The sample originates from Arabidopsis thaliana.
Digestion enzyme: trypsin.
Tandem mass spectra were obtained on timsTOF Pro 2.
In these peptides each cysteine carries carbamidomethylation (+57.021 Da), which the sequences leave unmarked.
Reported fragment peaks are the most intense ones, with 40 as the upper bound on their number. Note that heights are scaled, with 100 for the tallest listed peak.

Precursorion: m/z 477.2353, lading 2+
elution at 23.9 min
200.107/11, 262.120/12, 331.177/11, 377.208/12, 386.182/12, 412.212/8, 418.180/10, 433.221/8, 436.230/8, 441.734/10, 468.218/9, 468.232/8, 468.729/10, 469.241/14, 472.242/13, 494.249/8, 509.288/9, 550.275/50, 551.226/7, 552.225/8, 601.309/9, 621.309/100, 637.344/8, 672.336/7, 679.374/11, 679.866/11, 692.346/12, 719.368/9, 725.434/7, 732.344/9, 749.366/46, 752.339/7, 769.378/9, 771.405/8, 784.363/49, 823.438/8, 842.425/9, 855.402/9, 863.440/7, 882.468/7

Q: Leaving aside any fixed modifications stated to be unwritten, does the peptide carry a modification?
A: No, none to report.

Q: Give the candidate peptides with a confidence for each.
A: GFGAAGGFGGR [high]

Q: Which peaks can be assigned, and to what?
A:
ion	m/z
b3	262.120
b5-H2O	386.182
y4	436.230
parent-H2O++	468.232
y6	550.275
y7	621.309
y8	692.346
y9-NH3	732.344
y9	749.366

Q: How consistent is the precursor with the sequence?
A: By calculation the m/z is 477.2330, which means an error of +4.7 ppm.